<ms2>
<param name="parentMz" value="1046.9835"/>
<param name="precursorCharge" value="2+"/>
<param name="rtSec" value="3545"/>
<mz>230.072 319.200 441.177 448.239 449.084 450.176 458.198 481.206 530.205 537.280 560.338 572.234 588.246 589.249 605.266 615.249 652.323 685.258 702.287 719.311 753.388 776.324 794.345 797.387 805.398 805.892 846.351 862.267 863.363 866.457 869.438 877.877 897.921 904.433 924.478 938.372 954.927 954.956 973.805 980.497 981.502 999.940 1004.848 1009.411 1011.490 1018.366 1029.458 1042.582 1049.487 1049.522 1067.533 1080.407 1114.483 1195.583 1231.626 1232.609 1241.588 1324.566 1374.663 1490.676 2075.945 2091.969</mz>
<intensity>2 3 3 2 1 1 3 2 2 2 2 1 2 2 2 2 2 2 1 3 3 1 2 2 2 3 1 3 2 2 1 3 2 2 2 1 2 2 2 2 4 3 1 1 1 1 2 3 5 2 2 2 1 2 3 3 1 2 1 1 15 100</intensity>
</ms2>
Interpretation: NANTGFNGSYSGGITFGETAK (0.99)
Chemical formula: C90H133N25O33
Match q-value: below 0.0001
Protein match: Outer membrane receptor for ferrienterochelin and colicins (SAMN05444388_103236, A0A1M5KW87)
Organism: Flavobacterium johnsoniae
Observed mass: 2091.952 Da
Explained peaks: [(458.198, "b5"), (753.388, "y7"), (441.177, "b5-NH3"), (719.311, "b7"), (319.200, "y3"), (863.363, "b9"), (1067.533, "y11"), (1049.522, "y11-H2O"), (588.246, "b6-NH3"), (866.457, "y8"), (980.497, "y10"), (605.266, "b6"), (652.323, "y6"), (448.239, "y4"), (1009.411, "b10-NH3"), (1374.663, "y14"), (846.351, "b9-NH3"), (702.287, "b7-NH3"), (776.324, "b8")]

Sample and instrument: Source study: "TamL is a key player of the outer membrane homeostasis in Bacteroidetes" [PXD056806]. The sample was prepared from Flavobacterium johnsoniae. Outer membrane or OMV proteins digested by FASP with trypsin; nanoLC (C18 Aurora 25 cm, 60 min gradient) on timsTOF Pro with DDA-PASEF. Experimental condition: medium: CYE medium. The proteins underwent trypsin digestion. Recorded on timsTOF Pro.